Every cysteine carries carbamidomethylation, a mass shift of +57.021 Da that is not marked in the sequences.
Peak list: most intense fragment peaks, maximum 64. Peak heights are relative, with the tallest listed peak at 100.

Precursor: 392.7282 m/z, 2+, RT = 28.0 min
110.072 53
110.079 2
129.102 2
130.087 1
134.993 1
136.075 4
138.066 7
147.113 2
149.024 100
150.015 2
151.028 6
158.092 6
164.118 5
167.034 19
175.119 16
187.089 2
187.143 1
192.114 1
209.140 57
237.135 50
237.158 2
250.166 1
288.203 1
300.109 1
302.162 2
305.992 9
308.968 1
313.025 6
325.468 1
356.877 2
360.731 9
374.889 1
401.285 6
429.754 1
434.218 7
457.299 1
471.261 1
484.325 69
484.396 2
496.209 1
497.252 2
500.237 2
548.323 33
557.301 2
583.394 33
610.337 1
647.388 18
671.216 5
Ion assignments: 484.33 (y4-CH4SO), 209.14 (a2), 110.07 (imm H), 237.14 (b2), 548.32 (y4), 583.39 (y5-CH4SO), 647.39 (y5), 175.12 (y1), 360.73 (parent-CH4SO^2+), 158.09 (y1-NH3), 401.29 (y3), 497.25 (b4), 610.34 (b5), 288.20 (y2)
Ranking:
- HVM(+15.99)LLR | high, 99%
Modified residues: oxidation on M3; Formula: C34H61N11O8S; Source protein: Regulator of microtubule dynamics protein 3 (RMDN3, Q96TC7); Protein's organism: Homo sapiens; Neutral mass: 783.442 Da

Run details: Species: Homo sapiens. Digestion: trypsin. Fragmentation was carried out by HCD.